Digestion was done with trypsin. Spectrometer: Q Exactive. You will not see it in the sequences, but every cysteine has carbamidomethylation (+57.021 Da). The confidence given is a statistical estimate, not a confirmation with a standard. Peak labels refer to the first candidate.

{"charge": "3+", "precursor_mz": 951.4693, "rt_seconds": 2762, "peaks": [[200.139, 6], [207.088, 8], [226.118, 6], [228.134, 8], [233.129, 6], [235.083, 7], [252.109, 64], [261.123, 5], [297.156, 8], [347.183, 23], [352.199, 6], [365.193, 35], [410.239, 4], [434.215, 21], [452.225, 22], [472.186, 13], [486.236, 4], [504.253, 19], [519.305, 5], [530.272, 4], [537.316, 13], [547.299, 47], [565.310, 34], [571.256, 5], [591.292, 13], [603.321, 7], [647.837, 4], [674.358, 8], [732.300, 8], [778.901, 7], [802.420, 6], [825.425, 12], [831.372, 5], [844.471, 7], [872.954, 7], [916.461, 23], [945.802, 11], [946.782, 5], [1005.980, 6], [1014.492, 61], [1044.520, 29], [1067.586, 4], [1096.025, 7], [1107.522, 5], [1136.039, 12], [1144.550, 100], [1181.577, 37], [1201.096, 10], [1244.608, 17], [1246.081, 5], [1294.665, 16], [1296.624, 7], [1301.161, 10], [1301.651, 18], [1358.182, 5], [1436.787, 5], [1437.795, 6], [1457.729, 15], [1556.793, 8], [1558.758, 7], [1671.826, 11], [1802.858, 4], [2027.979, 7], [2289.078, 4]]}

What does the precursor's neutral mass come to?
Subtract 1.00728 from the m/z and multiply the result by 3: 2851.386 Da.

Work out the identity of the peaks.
{"y4": 504.25, "y5 +V": 603.32, "y6 +A": 674.36, "y7 +Q": 802.42, "y8 +N": 916.46, "y9 +Q": 1044.52, "y11 +LH": 1294.67, "y11 2+": 647.84, "y12 +Y": 1457.73, "y13 +V": 1556.79, "y13 2+": 778.90, "y15 +MD": 1802.86, "y17 +PQ": 2027.98, "y17 2+": 1014.49, "y18 2+ +Y": 1096.03, "y19 2+ +P": 1144.55, "y20 2+ +I": 1201.10, "y21 2+ +S": 1244.61, "y22 2+ +I": 1301.16, "y23 2+ +N": 1358.18, "b2 +HN": 252.11, "b3 +I": 365.19, "b4 +S": 452.23, "b5 +I": 565.31, "b7 +PY": 825.43, "b10 +PQM": 1181.58, "b10 2+": 591.29, "b14": 1671.83, "y4-H2O": 486.24, "y17-NH3 2+": 1005.98, "y19-NH3 2+": 1136.04, "b2-NH3": 235.08, "b3-H2O": 347.18, "b4-H2O": 434.22, "b5-H2O": 547.30, "a5": 537.32, "prec-NH3 3+": 945.80, "internal NI-CO": 200.14, "internal PQ": 226.12, "internal NI": 228.13, "internal PY-CO": 233.13, "internal PY": 261.12, "internal PQMD": 472.19, "internal PQMDV": 571.26, "internal PYPQMD": 732.30, "y22 2+ isotope": 1301.65}

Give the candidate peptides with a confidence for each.
HNISIPYPQMDVYLHQNQAVSQNR
Match probability: 99%